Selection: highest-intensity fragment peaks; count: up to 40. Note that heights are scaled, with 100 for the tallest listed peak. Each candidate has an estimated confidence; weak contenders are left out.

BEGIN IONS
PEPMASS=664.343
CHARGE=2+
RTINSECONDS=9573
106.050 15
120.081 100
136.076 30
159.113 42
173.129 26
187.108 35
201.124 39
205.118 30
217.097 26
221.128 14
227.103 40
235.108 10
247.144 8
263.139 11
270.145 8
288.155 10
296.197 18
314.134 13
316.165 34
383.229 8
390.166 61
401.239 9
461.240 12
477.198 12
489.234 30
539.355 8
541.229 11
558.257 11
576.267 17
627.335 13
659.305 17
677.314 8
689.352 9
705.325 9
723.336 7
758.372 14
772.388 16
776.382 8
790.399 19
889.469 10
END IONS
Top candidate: ISLSPEYVFSVS, 0.99
Mods: none
Bonds covered: 7 of 11
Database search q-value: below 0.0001
Protein: Collagen alpha-3(VI) chain (COL6A3, P12111)
Position in protein: 1381-1392
Neutral mass: 1326.671 Da
Termini: one end was not made by the enzyme
Residues whose order the peaks leave open: I1-S2, L3-S4, P5-E6, F9-S10
Peak identities: {"y1 +S": 106.050, "y2 +V": 205.118, "b2 +IS": 201.124, "b4 +LS": 401.239, "b6 +PE": 627.335, "b7 +Y": 790.399, "b8 +V": 889.469, "y2-H2O": 187.108, "b3-H2O": 296.197, "b4-H2O": 383.229, "b7-H2O": 772.388, "a2": 173.129, "internal-FS-H2O": 217.097, "internal-PE": 227.103, "internal-FS": 235.108, "internal-VF": 247.144, "internal-YV": 263.139, "internal-SLS-H2O": 270.145, "internal-SLS": 288.155, "internal-SPE": 314.134, "internal-PEY": 390.166, "internal-SPEY": 477.198, "internal-PEYV": 489.234, "internal-PEYVFS": 723.336, "imm. F": 120.081, "imm. Y": 136.076}

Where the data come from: organism=Homo sapiens. Proteolysis was carried out with trypsin. Acquired on Q Exactive HF with HCD.